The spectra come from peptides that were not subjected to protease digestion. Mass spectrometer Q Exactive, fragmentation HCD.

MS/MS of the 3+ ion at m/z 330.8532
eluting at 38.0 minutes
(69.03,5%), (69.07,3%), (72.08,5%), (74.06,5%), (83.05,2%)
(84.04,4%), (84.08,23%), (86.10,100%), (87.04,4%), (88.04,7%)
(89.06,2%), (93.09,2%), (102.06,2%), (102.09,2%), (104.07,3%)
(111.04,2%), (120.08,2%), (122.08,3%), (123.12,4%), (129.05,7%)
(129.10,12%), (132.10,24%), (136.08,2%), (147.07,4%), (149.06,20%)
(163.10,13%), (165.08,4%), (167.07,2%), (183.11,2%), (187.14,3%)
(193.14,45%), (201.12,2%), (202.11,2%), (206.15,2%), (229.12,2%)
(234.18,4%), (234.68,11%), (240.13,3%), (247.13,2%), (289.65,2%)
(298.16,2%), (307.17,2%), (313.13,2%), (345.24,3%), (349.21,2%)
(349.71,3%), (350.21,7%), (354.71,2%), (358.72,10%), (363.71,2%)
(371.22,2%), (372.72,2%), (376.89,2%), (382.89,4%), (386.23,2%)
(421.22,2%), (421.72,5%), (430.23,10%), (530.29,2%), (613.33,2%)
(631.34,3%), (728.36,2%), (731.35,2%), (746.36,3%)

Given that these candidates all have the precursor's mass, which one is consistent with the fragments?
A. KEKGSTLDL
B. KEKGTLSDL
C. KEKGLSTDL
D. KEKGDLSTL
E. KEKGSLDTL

KEKGSTLDL, option A. Matching the b and y ions to the spectrum gives 6 for A, 4 for B, 4 for C, 2 for D and 3 for E.

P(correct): 0.98
Peak annotations: 74.06 T immonium; 84.04 E-H2O immonium; 84.08 K-NH3 immonium; 86.10 L/I immonium; 88.04 D immonium; 102.06 E immonium; 132.10 y1; 229.12 y2-H2O; 240.13 b2-H2O; 247.13 y2; 307.17 b6-H2O 2+; 363.71 b7-H2O 2+; 372.72 b7 2+; 421.22 b8-H2O 2+; 421.72 b8-NH3 2+; 430.23 b8 2+; 530.29 b5; 613.33 b6-H2O; 631.34 b6